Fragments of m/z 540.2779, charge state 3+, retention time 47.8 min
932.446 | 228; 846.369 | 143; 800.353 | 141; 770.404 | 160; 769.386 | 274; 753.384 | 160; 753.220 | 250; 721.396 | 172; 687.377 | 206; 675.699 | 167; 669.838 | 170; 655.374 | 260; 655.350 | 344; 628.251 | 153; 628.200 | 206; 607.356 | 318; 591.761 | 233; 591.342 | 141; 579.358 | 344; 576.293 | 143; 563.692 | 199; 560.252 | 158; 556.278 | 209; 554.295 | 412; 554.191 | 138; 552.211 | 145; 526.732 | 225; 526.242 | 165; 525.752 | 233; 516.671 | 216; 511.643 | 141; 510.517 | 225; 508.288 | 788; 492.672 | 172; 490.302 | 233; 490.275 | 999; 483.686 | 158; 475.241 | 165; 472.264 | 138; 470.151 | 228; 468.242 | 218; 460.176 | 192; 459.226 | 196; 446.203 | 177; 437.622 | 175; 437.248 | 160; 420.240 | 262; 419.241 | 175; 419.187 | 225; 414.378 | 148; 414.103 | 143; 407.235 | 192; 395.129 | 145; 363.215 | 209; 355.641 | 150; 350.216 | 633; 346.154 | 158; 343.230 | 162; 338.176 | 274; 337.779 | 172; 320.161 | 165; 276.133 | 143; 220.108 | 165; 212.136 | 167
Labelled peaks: {"y3": 407.235, "y4": 554.295, "y5": 655.350, "y6": 769.386, "y9(2+)": 556.278, "b3": 350.216, "b4": 437.248, "b5": 508.288, "b6": 607.356, "b7": 721.396, "y3-CH4SO": 343.230, "y4-CH4SO": 490.302, "b4-H2O": 419.241, "b5-H2O": 490.275, "a6": 579.358}
Candidate: VHLSAVNENTFLM(+15.99)K, secure
Calculated mass: 1617.8185 Da
Error: -4.1 ppm
Protein: Vitellogenin domain-containing protein (LOC109050330, A0A8C1Z631)
Neutral mass: 1617.812 Da
Order not shown by the fragments: V1-L3, L12-K14

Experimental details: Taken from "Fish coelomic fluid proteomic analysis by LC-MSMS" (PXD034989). The study characterises the proteome of rainbow trout coelomic fluid and looks for proteins that explain why salmonid eggs stay viable after ovulation. Coelomic fluid from three salmonid species was compared with ovarian fluid from non-salmonid fishes. Rainbow trout coelomic fluid was also fractionated by gel filtration and anion exchange, and the fractions that preserved egg viability were analysed. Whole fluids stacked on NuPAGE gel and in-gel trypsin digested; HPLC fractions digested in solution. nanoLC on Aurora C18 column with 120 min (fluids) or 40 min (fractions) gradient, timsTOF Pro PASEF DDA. The proteins had been digested by trypsin. Acquisition was done on timsTOF Pro.